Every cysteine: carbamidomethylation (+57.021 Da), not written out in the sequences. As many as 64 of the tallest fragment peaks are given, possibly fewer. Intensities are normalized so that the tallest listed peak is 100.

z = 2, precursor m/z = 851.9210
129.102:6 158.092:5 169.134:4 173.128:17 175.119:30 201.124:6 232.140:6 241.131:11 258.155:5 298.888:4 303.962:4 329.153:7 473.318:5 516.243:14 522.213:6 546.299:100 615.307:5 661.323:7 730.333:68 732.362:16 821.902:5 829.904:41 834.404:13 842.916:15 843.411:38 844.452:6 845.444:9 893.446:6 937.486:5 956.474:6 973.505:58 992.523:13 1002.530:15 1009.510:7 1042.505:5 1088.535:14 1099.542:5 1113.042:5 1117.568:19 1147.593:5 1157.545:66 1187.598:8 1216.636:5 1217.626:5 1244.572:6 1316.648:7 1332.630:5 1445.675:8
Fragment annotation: 158.09 y1-NH3+ | 173.13 int(SL-CO) | 175.12 y1+ | 201.12 int(SL) | 232.14 y2+ | 241.13 b2-NH3+ | 258.16 b2+ | 329.15 y3-NH3+ | 516.24 b4+ | 546.30 y5+ | 615.31 b5+ | 661.32 y6+ | 730.33 b6+ | 732.36 y7+ | 842.92 prec-H2O++ | 843.41 prec-NH3++ | 845.44 y8+ | 956.47 y9-NH3+ | 973.51 y9+ | 1042.51 b9+ | 1088.54 y10+ | 1157.55 b10+ | 1187.60 y11+ | 1244.57 b11+ | 1316.65 y12+ | 1445.68 y13+
Best hit: TREEVDQLADSLNGR
Assignment confidence: 99%
Modified residues: none
Monoisotopic mass: 1701.8282 Da
Share of listed intensity explained: 74%
Cleavages seen: 12 of 14
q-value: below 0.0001
Protein: RNA helicase (deaD, Q0RTL3)
Species: Frankia alni
Measured neutral mass: 1701.827 Da
Residues the ladder does not order: T1-R2, L12-N13

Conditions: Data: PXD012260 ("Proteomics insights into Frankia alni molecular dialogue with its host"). Derived from Frankia alni ACN14a. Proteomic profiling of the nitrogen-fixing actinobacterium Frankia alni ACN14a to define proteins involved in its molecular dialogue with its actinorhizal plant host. Recorded for this sample: strain: ACN14a. Enzymatic digestion was performed using trypsin. What were the spectra measured on? Q Exactive.